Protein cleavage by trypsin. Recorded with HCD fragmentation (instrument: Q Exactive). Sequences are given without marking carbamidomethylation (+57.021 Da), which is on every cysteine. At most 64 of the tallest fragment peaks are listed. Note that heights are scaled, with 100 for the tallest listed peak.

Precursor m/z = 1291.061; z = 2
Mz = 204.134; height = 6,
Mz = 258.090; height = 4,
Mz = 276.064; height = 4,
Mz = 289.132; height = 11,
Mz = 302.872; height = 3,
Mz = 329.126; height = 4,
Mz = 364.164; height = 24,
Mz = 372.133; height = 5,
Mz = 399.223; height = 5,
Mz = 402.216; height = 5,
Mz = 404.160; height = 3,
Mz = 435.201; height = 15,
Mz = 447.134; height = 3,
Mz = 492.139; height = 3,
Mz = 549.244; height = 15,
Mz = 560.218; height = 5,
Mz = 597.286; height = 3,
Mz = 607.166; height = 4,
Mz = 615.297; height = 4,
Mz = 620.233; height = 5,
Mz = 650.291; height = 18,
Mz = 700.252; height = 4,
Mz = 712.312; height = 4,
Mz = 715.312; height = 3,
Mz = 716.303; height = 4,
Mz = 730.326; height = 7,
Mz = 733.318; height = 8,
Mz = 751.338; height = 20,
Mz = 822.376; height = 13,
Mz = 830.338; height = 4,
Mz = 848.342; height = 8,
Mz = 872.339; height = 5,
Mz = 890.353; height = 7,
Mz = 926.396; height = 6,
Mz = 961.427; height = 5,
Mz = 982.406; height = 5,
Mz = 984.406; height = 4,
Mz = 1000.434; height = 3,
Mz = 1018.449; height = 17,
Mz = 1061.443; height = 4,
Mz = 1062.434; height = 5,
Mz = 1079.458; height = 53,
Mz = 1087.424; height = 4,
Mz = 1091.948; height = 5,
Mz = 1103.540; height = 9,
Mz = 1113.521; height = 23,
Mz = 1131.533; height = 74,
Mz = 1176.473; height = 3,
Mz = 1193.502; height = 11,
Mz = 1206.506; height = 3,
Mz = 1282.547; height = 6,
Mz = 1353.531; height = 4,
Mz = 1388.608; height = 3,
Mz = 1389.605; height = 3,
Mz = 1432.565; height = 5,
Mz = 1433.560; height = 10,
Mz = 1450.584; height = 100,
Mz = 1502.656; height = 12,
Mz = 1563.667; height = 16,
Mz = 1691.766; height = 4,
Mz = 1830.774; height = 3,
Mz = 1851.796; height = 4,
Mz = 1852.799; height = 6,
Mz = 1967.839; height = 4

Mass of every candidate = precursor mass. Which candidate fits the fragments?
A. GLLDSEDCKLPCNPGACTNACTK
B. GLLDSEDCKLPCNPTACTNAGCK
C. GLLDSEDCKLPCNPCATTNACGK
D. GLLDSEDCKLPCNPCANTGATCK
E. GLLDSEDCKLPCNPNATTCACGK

Option C. Matching b and y ions: 18 for A, 22 for B, 26 for C, 21 for D and 21 for E.

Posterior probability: 99%
Ions assigned:
204.134  y2
258.090  int PC
276.064  int DC
289.132  int CK
329.126  int PCA
364.164  y3
372.133  int PCN
399.223  b4
402.216  int CKL
404.160  int DCK
435.201  y4
447.134  int DSED
492.139  int SEDC
549.244  y5
597.286  b6-H2O
615.297  b6
650.291  y6
700.252  int PCNPCA
712.312  b7-H2O
730.326  b7
751.338  y7
822.376  y8
872.339  b8-H2O
890.353  b8
926.396  y16++
982.406  y9
1000.434  b9-H2O
1018.449  b9
1061.443  y10-H2O
1062.434  y10-NH3
1079.458  y10
1091.948  y19++
1103.540  a10
1113.521  b10-H2O
1131.533  b10
1176.473  y11-NH3
1193.502  y11
1282.547  p-NH3++
1353.531  y12
1388.608  b12
1389.605  b12 isotope
1432.565  y13-H2O
1433.560  y13-NH3
1450.584  y13
1502.656  b13
1563.667  y14
1691.766  y15
1830.774  b16
1851.796  y16
1852.799  y16 isotope